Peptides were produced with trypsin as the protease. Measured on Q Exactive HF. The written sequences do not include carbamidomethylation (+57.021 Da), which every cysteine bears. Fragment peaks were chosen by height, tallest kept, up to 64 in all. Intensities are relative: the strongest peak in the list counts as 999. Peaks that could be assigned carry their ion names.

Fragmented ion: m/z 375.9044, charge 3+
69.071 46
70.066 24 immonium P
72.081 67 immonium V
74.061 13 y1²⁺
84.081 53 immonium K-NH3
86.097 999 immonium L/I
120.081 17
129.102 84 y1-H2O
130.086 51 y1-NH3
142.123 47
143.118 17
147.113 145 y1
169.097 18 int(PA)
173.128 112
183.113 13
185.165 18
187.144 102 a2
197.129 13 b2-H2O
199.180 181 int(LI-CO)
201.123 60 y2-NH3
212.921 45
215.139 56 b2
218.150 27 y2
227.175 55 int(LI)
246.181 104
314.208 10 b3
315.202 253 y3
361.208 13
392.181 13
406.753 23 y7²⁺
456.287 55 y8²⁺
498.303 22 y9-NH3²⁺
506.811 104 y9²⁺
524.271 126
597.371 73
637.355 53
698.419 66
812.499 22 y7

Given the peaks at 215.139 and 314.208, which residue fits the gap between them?
They sit 99.069 apart, and that matches valine (V) (residue mass 99.068).

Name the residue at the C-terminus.
It is lysine (K).

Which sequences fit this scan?
1) ITVLIRDPAK (confident, 99%)

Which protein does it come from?
NAD dependent epimerase/dehydratase (CNAG_02673, J9VN50), residues 33 to 42.

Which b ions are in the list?
b2 and b3.